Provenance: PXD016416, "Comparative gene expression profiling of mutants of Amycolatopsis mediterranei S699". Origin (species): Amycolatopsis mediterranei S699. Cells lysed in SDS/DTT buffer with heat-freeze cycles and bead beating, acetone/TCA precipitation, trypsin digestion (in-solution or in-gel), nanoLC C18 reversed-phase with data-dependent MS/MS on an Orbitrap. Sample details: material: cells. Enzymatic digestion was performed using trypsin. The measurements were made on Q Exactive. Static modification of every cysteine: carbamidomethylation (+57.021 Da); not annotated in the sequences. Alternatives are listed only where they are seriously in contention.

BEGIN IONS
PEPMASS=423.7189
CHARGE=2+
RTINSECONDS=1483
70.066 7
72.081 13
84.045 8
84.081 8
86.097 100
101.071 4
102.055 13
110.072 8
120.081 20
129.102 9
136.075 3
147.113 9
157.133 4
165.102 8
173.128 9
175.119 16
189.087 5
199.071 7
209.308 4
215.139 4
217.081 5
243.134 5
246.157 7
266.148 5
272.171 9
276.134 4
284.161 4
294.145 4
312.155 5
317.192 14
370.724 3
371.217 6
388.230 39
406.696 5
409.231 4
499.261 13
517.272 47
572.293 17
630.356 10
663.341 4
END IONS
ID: ESIEAAAR
How sure: 99%
PTMs: none | Elemental formula: C34H59N11O14 | Calculated monoisotopic mass: 845.4243 Da | Precursor mass error: -1.2 ppm | Share of listed intensity explained: 63% | Bonds covered: 6 of 7 | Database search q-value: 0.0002 | Neutral mass: 845.423 Da | Residues whose order the peaks leave open: E1-S2
Peak identities: Imm-E-H2O 84.045, Imm-L/I 86.097, a1 102.055, y1 175.119, a2 189.087, b2-H2O 199.071, int. IE-CO 215.139, b2 217.081, int. IE 243.134, y2 246.157, b3-H2O 312.155, y3 317.192, y4 388.230, y5-H2O 499.261, y5 517.272, y6 630.356